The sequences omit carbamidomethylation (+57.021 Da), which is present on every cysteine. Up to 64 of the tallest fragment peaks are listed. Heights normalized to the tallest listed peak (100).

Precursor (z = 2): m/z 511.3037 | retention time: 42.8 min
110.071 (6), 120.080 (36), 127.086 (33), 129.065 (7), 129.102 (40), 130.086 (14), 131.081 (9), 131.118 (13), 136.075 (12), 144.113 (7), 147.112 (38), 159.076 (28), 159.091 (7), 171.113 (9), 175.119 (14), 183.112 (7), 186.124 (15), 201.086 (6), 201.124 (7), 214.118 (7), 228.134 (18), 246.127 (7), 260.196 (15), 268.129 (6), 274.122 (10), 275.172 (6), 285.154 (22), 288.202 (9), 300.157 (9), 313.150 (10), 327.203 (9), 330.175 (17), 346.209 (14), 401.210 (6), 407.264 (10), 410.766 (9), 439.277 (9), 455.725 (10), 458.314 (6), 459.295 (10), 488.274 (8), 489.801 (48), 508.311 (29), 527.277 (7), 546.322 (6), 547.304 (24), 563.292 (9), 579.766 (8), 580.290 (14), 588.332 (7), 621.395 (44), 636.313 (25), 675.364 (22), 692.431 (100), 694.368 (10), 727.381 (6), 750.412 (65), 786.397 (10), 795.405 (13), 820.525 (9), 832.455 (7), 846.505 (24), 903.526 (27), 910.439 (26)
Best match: none found

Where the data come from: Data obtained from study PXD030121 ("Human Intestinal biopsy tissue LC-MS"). The sample analysed here came from Homo sapiens. Proteomic analysis of colon biopsy tissue from ulcerative colitis patients, comparing responders and non-responders to infliximab, and severe versus mild disease without infliximab history. The aim is to identify candidate drug targets and predictors of non-response to infliximab. The sample: material: colon biopsy tissue; clinical group: severe ulcerative colitis; treatment: none (no infliximab history). Digestion enzyme: trypsin. Acquired on Orbitrap Exploris 480 with HCD.